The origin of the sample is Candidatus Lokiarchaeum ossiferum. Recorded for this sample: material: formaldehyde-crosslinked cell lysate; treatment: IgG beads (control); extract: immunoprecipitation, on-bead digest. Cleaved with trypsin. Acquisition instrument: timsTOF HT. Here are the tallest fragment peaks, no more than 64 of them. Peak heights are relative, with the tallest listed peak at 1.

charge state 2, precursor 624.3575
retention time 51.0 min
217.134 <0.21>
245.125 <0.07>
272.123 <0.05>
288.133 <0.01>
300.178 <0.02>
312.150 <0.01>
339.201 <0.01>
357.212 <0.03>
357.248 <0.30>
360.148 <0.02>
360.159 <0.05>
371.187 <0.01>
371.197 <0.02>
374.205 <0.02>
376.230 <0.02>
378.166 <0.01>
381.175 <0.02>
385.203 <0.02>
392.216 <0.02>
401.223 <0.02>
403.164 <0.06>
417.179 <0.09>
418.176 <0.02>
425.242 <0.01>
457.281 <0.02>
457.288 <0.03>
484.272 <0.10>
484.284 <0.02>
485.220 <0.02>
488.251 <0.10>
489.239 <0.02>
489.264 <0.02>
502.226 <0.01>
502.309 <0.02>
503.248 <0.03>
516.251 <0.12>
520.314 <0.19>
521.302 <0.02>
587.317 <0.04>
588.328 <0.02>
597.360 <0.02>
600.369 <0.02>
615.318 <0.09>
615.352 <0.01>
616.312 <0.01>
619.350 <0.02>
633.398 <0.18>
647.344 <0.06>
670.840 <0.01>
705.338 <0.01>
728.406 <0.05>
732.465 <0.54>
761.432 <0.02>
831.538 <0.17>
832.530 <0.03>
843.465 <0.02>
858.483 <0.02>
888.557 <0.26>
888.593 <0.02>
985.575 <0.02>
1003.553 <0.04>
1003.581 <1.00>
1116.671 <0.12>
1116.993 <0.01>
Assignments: [(217.134, "a2"), (272.123, "internal-DGV"), (357.248, "y3"), (360.159, "b3"), (417.179, "b4"), (488.251, "a5"), (516.251, "b5"), (520.314, "y4"), (615.318, "b6"), (615.352, "parent-H2O++"), (633.398, "y5"), (728.406, "b7"), (732.465, "y6"), (831.538, "y7"), (888.557, "y8"), (985.575, "y9-H2O"), (1003.581, "y9"), (1116.671, "y10")]
Putative peptide: MIDGVVIYPLK
ID confidence: 99%
Alternative assignments: nothing close
PTMs: none
Monoisotopic mass: 1246.6995 Da
Bond coverage: 8 of 10
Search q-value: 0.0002
From protein: dTDP-4-dehydrorhamnose 3,5-epimerase (NEF87_004329, A0ABY6I012)
Protein's organism: Candidatus Lokiarchaeum
Observed mass: 1246.700 Da
Stretches of unproven order: P9-K11